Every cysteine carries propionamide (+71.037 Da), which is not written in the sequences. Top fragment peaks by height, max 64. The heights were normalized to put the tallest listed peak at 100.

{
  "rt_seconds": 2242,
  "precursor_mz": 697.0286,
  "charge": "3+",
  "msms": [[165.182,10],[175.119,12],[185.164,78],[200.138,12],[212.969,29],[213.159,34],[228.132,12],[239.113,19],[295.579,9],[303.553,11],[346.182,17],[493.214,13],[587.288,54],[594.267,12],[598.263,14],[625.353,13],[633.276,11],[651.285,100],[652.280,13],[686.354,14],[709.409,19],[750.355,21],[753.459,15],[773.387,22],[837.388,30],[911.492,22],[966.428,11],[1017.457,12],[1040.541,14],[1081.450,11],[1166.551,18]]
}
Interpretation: IVANGKGILAADESVGTM(ox)GNR
Confidence: 0.99
Modifications: oxidation on M18; Molecular formula: C86H149N27O31S; Precursor mass error: +0.3 ppm; Matched intensity: 68%; Protein: Fructose-bisphosphate aldolase B (ALDOB, Q3T0S5); Residues: 23-43; Protein's organism: Bos taurus; Neutral mass: 2088.064 Da; Stretches of unproven order: I1-V2, A3-I8, L9-A11, G19-N20
Labelled peaks:
| m/z | ion |
|---|---|
| 175.119 | y1 |
| 185.164 | a2 |
| 213.159 | b2 |
| 346.182 | y3 |
| 493.214 | y4 |
| 587.288 | y6-CH4SO |
| 594.267 | y5 |
| 633.276 | y6-H2O |
| 651.285 | y6 |
| 686.354 | y7-CH4SO |
| 750.355 | y7 |
| 753.459 | b8 |
| 773.387 | y8-CH4SO |
| 837.388 | y8 |
| 966.428 | y9 |
| 1017.457 | y10-CH4SO |
| 1081.450 | y10 |

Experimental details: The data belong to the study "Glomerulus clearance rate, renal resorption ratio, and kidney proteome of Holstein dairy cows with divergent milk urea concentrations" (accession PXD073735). Source species: Bos taurus. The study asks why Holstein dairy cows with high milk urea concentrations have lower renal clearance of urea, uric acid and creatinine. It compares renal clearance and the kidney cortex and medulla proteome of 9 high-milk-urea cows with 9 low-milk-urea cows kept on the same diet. Experimental condition: strain: German Holstein; material: kidney cortex and medulla; medium: total mixed ration, 15% crude protein. Digestion protease: trypsin. Run on Q Exactive HF.